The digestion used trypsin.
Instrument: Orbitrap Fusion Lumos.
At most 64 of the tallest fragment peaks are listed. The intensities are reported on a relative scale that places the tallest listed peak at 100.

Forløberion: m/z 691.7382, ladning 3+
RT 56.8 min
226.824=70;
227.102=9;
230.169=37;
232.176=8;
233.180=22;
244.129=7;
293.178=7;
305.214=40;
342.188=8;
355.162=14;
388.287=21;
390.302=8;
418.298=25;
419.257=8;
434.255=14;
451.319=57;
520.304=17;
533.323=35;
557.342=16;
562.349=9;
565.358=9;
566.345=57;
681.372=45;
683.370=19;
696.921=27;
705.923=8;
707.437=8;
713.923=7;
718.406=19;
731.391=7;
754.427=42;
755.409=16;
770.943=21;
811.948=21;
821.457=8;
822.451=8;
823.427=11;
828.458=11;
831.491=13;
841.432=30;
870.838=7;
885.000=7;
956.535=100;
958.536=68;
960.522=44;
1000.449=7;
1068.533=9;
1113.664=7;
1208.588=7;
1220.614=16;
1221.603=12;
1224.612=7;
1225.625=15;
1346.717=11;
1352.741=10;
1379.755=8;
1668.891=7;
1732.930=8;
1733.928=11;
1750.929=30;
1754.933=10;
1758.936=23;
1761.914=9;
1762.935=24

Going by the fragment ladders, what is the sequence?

The precursor m/z of 691.7382 at charge 3+ translates to a neutral mass of 2072.193 Da.

y series, C-terminal end first, starting from the mass of water plus a proton (19.018):
y1 451.319: +432.301 = K(+304.21)
y2 566.345: +115.026 = D
y3 681.372: +115.027 = a gap consistent with D
y4 1113.664: +432.292 = K(+304.21)
Beyond the last y ion, up to the whole peptide (MH+): 959.54 = an unread stretch

b ions: N-terminus first, starting mass one proton (1.007):
b1 418.298: +417.291 = L/I with the terminal +304.21
b2 533.323: +115.025 = D
b4 718.406: +185.083 = perhaps A + N, or G + Q (order unknown)
b5 831.491: +113.085 = L/I
b6 960.522: +129.031 = E

Result: (+304.21)-LD{185.083}LEK(+304.21){115.027}DK(+304.21), incomplete where a mass is shown. Any L could be I.

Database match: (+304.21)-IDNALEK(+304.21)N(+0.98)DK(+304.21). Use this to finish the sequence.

185.083: NA, 185.080 by calculation
115.027: N(+0.98), 115.027 by calculation
Peptide mass: 2072.194 Da (calculated).

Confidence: near certain, 99%
Fragment matches: 305.214 whole tag, 390.302 a1, 418.298 b1, 451.319 y1, 533.323 b2, 557.342 y4^2, 566.345 y2, 681.372 y3, 696.921 b7^2, 713.923 y7^2, 718.406 b4, 754.427 b8^2, 770.943 y8^2, 811.948 b9^2, 828.458 y9^2, 831.491 b5, 960.522 b6, 1113.664 y4